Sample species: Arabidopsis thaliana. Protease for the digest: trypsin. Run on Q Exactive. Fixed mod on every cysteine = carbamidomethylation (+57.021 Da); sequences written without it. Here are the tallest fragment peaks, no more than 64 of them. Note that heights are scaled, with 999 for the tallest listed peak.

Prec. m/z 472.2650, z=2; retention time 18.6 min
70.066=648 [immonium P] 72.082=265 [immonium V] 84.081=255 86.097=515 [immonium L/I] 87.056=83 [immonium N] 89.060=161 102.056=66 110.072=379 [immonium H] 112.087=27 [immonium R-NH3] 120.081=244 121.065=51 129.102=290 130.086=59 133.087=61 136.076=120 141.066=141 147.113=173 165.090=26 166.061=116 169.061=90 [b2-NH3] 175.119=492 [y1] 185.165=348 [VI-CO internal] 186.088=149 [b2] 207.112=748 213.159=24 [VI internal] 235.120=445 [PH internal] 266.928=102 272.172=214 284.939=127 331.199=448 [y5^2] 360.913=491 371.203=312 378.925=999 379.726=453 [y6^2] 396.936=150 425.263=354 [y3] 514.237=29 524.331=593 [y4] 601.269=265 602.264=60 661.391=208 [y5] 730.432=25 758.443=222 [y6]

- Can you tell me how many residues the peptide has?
  Length: 8 residues.

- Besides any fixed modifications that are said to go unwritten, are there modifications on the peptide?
  No, none to report.

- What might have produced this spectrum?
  {"ANPHVIHR": "99%"}

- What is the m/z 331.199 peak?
  m/z 331.199 is due to y5^2, that is, the last 5 residues (HVIHR), charge 2+.

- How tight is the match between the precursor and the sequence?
  The calculated m/z equals 472.2647; accordingly, the error equals +0.7 ppm.

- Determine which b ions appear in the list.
  b2.